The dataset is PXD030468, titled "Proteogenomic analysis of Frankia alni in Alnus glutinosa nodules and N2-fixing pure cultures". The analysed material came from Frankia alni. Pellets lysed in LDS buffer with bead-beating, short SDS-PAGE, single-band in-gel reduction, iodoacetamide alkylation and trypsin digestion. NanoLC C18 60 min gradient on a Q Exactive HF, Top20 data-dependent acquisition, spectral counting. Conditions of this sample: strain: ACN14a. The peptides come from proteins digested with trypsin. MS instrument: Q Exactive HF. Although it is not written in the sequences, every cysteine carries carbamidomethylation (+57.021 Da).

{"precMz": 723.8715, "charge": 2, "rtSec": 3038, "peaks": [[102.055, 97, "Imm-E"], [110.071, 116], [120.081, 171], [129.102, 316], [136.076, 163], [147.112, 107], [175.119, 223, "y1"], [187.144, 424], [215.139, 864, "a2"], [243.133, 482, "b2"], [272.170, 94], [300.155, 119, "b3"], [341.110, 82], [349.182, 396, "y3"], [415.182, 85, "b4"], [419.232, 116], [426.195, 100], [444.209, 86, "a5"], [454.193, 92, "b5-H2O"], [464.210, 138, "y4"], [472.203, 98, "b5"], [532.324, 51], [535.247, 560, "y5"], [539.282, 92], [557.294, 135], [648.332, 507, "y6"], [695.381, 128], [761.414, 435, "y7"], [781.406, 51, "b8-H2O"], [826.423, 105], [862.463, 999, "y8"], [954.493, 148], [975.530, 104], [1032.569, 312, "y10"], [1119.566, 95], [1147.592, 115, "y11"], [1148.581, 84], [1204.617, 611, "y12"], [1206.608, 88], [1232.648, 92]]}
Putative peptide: LEGDGLTLIADSSR [90%]
Modified residues: none; Chemical formula: C60H103N17O24; Monoisotopic mass: 1445.7362 Da; Matched intensity: 69%; Bonds covered: 11 of 13; Neutral mass: 1445.728 Da